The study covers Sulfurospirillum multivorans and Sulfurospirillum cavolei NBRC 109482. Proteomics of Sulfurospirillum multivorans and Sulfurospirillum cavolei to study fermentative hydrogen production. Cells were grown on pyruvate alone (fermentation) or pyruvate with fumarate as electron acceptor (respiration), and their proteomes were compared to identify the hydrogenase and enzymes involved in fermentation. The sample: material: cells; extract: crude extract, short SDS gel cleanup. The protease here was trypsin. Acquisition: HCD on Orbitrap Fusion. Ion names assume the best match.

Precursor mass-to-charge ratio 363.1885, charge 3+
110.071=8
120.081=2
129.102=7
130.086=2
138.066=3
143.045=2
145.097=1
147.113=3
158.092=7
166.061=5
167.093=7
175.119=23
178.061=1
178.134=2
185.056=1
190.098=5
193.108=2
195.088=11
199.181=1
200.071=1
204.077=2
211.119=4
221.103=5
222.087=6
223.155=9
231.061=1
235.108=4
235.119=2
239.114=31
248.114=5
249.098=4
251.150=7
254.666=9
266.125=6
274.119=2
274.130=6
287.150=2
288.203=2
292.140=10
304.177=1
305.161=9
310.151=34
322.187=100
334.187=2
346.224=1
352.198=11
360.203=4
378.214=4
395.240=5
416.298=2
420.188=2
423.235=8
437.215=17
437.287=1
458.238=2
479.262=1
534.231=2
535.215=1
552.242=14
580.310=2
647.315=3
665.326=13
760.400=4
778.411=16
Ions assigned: y_1 +R 175.119 | y_2 +F 322.187 | y_3 +D 437.215 | y_4 +D 552.242 | y_5 +L 665.326 | y_6 +I 778.411 | y_7(2+) +H 458.238 | b_3 +ATH 310.151 | b_4 +I 423.235 | y_1-NH3 158.092 | y_2-H2O 304.177 | y_2-NH3 305.161 | y_3-NH3 420.188 | y_4-H2O 534.231 | y_4-NH3 535.215 | y_5-H2O 647.315 | y_6-H2O 760.400 | b_3-H2O 292.140 | a_2 145.097 | a_4 395.240 | int. TH-CO 211.119 | int. TH-H2O 221.103 | int. HI-CO 223.155 | int. DD 231.061 | int. TH 239.114 | int. HI 251.150 | int. THI-H2O 334.187 | int. THI 352.198 | int. HILD 479.262 | immonium H 110.071 | immonium F 120.081
Candidate: ATHILDDFR
Match probability: 0.99
Also possible: none found
Formula: C48H74N14O15 | Precursor error: -2.0 ppm | Bond coverage: 7 of 8 | Protein: Glutamate synthase [NADPH] large chain (gltB, A0AA86DZ09) | Organism: Sulfurospirillum multivorans | Observed mass: 1086.544 Da | Order taken from the database: A1-T2